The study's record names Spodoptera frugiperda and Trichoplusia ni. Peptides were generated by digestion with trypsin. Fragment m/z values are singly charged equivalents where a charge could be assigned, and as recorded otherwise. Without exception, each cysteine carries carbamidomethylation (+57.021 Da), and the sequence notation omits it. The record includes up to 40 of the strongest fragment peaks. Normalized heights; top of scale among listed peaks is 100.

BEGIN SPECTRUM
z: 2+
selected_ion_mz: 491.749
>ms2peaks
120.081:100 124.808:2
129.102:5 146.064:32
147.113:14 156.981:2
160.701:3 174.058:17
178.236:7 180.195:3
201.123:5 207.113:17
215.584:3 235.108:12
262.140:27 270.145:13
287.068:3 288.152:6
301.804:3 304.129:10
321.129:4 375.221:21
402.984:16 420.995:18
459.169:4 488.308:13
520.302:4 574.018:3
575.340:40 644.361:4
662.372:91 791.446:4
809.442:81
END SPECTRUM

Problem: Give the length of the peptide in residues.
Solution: A total of 8 residues.

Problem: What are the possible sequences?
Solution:
1) (+42.01)-MFSSLLDK	99%

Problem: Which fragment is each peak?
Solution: 120.081 imm F, 129.102 y1-H2O+, 146.064 a1+, 147.113 y1+, 174.058 b1+, 201.123 int. SL, 207.113 int. FS-CO, 235.108 int. FS, 262.140 y2+, 321.129 b2+, 375.221 y3+, 488.308 y4+, 575.340 y5+, 644.361 y6-H2O+, 662.372 y6+, 809.442 y7+

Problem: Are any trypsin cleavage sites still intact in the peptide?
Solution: Missed sites: 0.

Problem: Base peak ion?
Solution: The ion imm F gives the peak at m/z 120.081; it corresponds to the immonium ion of phenylalanine.

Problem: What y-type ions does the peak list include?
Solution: y1, y2, y3, y4, y5, y6 and y7.